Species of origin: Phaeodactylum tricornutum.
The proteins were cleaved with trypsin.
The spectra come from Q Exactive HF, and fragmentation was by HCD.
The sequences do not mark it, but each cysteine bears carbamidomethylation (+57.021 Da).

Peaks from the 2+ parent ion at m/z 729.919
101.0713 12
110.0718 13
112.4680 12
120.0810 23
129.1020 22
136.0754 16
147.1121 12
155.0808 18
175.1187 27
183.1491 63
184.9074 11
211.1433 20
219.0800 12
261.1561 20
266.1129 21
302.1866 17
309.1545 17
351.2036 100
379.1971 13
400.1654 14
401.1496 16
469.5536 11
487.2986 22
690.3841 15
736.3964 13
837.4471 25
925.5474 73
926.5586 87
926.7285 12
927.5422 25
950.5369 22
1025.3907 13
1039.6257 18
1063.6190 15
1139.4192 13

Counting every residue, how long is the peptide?
A total of 14 residues.

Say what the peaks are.
147.1121 -> y1 +K, 261.1561 -> y2 +N, 736.3964 -> y7, 837.4471 -> y8 +T, 950.5369 -> y9 +L, 1063.6190 -> y10 +I, 927.5422 -> b9, 129.1020 -> y1-H2O, 266.1129 -> b3-NH3, 379.1971 -> b4-NH3, 101.0713 -> a1, 120.0810 -> imm F

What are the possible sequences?
QGPIILTGFSALNK
Estimated confidence: very strong

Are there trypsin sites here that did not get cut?
Missed cleavages: none.

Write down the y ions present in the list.
y1, y2, y7, y8, y9 and y10.

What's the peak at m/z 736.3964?
m/z 736.3964 is labelled y7, which refers to the last 7 residues (GFSALNK), charge 1+.

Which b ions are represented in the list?
b9.